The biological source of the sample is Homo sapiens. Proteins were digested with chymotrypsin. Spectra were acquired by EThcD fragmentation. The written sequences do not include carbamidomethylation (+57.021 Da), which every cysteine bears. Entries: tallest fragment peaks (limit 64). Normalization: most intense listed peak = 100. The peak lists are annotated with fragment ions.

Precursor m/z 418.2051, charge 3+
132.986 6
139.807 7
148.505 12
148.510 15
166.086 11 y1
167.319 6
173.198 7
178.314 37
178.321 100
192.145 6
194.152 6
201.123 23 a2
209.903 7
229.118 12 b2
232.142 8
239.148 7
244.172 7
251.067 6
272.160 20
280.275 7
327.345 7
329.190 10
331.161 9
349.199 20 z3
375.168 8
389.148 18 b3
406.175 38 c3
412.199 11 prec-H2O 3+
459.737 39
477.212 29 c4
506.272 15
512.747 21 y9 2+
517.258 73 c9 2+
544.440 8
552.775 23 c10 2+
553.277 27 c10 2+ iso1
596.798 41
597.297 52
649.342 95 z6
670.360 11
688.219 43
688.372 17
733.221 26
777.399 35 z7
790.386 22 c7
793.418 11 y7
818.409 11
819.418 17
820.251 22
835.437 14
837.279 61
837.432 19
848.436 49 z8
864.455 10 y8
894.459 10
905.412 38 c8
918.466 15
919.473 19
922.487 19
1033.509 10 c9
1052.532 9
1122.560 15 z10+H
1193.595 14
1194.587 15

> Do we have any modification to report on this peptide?
No, there is none to report.

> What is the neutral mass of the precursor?
With 1.00728 as the proton mass, (m/z − 1.00728) × 3 = 1251.593 Da.

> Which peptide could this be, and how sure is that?
DLCAQKGDKAF - 99%

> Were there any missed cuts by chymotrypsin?
Yes, 1: after L2.

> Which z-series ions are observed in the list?
z3, z6, z7 and z8.